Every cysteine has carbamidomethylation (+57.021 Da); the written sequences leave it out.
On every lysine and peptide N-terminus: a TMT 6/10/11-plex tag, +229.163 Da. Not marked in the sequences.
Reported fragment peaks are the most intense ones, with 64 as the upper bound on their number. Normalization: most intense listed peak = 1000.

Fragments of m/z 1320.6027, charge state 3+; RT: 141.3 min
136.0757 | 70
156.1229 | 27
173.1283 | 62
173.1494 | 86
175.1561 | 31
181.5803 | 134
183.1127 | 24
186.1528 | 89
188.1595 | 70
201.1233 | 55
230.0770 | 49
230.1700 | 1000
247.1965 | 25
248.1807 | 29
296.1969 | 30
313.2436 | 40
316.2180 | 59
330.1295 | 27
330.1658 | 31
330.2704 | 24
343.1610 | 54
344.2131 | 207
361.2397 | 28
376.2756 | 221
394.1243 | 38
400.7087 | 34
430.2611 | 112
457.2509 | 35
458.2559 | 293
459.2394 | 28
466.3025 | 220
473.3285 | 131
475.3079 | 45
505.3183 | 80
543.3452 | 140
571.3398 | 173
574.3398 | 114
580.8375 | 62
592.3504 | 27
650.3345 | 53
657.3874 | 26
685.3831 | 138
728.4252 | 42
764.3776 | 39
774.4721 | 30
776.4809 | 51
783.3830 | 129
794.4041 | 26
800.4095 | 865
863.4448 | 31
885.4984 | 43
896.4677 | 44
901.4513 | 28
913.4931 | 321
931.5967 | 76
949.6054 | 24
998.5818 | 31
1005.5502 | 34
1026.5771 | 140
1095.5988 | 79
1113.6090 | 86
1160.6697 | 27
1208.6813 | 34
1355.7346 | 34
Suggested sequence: NNLNDLLSLEYDDVDVDS(ph)NEDNDKS(ph)EK
Probability correct: 0.60
Competing matches: NNLNDLLSLEY(ph)DDVDVDSNEDNDKS(ph)EK, 0.35
Localization is not certain.
From protein: Uncharacterized protein (PF3D7_1354900, Q8IDF2)
Species: Plasmodium falciparum
Assignments (top candidate): 230.1700 (intact tag), 800.4095 (b5), 913.4931 (b6), 458.2559 (b2), 376.2756 (y1), 466.3025 (y4-H3PO4^2), 344.2131 (b1), 571.3398 (b3), 543.3452 (a3), 1026.5771 (b7), 685.3831 (b4), 783.3830 (b5-NH3), 574.3398 (y3-H3PO4), 430.2611 (a2), 1113.6090 (b8), 505.3183 (y2), 1095.5988 (b8-H2O), 931.5967 (y4-H3PO4), 136.0757 (imm Y), 580.8375 (y6-H3PO4^2), 173.1283 (internal LS-CO), 316.2180 (a1), 201.1233 (internal LS), 343.1610 (internal LND), 230.0770 (internal ND), 896.4677 (b6-NH3), 885.4984 (a6), 394.1243 (internal YDD), 1208.6813 (b9-H2O), 1355.7346 (b10), 998.5818 (a7), 330.1658 (internal SLE), 330.1295 (internal DDV), 1160.6697 (y6-H3PO4), 657.3874 (a4), 183.1127 (internal LS-H2O)

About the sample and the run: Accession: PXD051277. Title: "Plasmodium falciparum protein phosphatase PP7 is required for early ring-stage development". The sample analysed here came from Plasmodium falciparum 3D7. For digestion, trypsin was used. Tandem mass spectra were obtained on Orbitrap Eclipse by means of HCD fragmentation.